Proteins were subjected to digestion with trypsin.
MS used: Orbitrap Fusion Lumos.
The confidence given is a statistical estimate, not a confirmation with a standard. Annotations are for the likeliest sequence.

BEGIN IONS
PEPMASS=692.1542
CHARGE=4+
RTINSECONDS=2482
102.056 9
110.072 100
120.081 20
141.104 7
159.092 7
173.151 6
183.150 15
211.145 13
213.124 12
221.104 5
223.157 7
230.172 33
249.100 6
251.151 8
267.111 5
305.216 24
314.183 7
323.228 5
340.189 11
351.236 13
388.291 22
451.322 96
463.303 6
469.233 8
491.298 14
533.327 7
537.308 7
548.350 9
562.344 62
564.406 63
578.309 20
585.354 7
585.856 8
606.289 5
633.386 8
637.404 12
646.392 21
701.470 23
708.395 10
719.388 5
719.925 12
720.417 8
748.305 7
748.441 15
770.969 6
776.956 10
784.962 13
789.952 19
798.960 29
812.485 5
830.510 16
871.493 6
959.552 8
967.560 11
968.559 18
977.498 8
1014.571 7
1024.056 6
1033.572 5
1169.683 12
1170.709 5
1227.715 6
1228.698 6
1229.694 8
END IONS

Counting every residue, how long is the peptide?
The peptide has 16 residues.

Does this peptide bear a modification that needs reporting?
Yes, the peptide has a TMTpro tag on the N-terminus, a TMTpro tag on K4 and a TMTpro tag on K16.

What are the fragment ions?
451.322 = y1 +K[TMTpro], 564.406 = y2 +L, 701.470 = y3 +H, 351.236 = y3++, 830.510 = y4 +E, 959.552 = y5 +E, 1169.683 = y7 +PL, 585.354 = y7++, 491.298 = b1 +[TMTpro]-W, 562.344 = b4++ +AEK[TMTpro], 646.392 = b6++ +PA, 719.925 = b7++ +F, 748.441 = b8++ +G, 798.960 = b9++ +T, 968.559 = b12++ +PLE, 789.952 = b9-H2O++, 1024.056 = b13-H2O++, 463.303 = a1, 183.150 = int. PL-CO, 211.145 = int. PL, 223.157 = int. HL-CO, 249.100 = int. EH-H2O, 251.151 = int. HL, 267.111 = int. EH, 340.189 = int. PLE, 469.233 = int. PLEE, 606.289 = int. PLEEH, 102.056 = immonium E, 110.072 = immonium H, 120.081 = immonium F, 159.092 = immonium W, 305.216 = whole tag, 585.856 = y7++ isotope

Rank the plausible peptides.
[TMTpro]-WAEK[TMTpro]PAFGTPLEEHLK[TMTpro] (prob. 99%)

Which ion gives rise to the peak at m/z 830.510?
The m/z 830.510 peak is y4, meaning the last 4 residues (EHLK), charge 1+.

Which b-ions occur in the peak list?
b1, b4, b6, b7, b8, b9 and b12.

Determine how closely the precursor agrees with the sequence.
The deviation from the calculated m/z of 692.1506 is +5.2 ppm.

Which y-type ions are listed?
y1, y2, y3, y4, y5 and y7.